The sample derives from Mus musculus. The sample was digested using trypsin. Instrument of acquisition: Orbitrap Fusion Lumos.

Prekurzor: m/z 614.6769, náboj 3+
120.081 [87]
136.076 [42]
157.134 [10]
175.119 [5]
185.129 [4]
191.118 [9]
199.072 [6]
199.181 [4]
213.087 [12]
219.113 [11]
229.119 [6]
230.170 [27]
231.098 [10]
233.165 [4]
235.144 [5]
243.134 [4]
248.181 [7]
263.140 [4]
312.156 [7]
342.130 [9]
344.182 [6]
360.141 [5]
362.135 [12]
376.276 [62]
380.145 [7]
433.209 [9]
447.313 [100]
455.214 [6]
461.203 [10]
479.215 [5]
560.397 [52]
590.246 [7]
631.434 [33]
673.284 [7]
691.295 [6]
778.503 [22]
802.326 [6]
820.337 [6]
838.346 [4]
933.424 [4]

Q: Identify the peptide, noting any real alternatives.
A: ESYVETELIFALAK[TMT6plex], 99%

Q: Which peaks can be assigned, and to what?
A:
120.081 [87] imm F
136.076 [42] imm Y
157.134 [10] internal AL-CO
175.119 [5] ?
185.129 [4] internal AL
191.118 [9] internal FA-CO
199.072 [6] b2-H2O
199.181 [4] ?
213.087 [12] internal ET-H2O
219.113 [11] internal FA
229.119 [6] internal VE
230.170 [27] whole tag
231.098 [10] internal ET
233.165 [4] ?
235.144 [5] internal YV-CO
243.134 [4] internal EL
248.181 [7] ?
263.140 [4] internal YV
312.156 [7] ?
342.130 [9] internal ETE-H2O
344.182 [6] internal TEL
360.141 [5] internal ETE
362.135 [12] b3-H2O
376.276 [62] y1
380.145 [7] b3
433.209 [9] ?
447.313 [100] y2
455.214 [6] ?
461.203 [10] b4-H2O
479.215 [5] b4
560.397 [52] y3
590.246 [7] b5-H2O
631.434 [33] y4
673.284 [7] ?
691.295 [6] b6-H2O
778.503 [22] y5
802.326 [6] ?
820.337 [6] b7-H2O
838.346 [4] b7
933.424 [4] b8-H2O

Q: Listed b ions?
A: b3, b4 and b7.

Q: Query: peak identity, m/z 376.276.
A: The peak at m/z 376.276 is y1: the last residue (K), charge 1+.